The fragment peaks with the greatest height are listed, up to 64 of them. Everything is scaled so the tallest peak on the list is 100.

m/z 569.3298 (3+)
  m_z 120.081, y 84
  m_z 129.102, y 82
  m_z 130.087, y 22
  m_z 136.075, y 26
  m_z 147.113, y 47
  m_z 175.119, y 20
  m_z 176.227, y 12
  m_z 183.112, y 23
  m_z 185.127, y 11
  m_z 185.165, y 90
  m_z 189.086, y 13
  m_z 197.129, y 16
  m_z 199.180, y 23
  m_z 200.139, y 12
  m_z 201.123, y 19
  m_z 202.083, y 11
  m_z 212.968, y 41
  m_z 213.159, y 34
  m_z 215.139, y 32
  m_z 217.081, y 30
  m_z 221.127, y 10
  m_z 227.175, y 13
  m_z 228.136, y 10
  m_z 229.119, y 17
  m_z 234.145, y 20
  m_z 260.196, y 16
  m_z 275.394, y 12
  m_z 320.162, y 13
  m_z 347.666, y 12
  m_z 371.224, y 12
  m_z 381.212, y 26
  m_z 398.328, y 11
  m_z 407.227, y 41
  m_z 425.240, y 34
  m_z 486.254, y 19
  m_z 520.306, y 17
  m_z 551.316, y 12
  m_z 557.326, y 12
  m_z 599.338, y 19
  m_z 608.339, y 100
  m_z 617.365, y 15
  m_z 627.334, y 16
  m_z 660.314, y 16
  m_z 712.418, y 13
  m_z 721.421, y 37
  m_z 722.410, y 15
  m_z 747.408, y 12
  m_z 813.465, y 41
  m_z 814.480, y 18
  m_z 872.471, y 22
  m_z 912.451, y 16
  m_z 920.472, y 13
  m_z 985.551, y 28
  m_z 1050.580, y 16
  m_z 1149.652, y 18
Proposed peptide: VLTDKVTDLLGGLFSK - very high
Chemical formula: C78H132N18O24 | Theoretical neutral mass: 1704.9662 Da | Precursor error: +0.8 ppm | Bonds covered: 10 of 15 | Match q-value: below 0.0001 | Order taken from the database: V1-L2, T3-K5, T7-D8, G12-L13
Interpreted peaks:
y1	147.113
y2	234.145
y3	381.212
y5	551.316
y6	608.339
y7	721.421
y10	1050.580
y11	1149.652
y14++	747.408
b2	213.159
b5	557.326
b8	872.471
b9	985.551
y1-H2O	129.102
y1-NH3	130.087
a2	185.165
internal-VT-H2O	183.112
internal-TD-CO	189.086
internal-LT-H2O	197.129
internal-LL-CO	199.180
internal-VT	201.123
internal-LT	215.139
internal-TD	217.081
internal-LL	227.175
internal-DL	229.119
Imm-F	120.081

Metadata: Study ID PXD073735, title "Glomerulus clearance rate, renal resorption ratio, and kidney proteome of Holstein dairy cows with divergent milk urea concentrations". Species: Bos taurus. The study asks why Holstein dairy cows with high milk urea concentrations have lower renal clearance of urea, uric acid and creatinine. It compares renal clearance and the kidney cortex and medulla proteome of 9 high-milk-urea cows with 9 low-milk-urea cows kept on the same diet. Sample details: strain: German Holstein; material: kidney cortex and medulla; medium: total mixed ration, 15% crude protein. Proteins were subjected to digestion with trypsin. The peptides were measured on Q Exactive HF.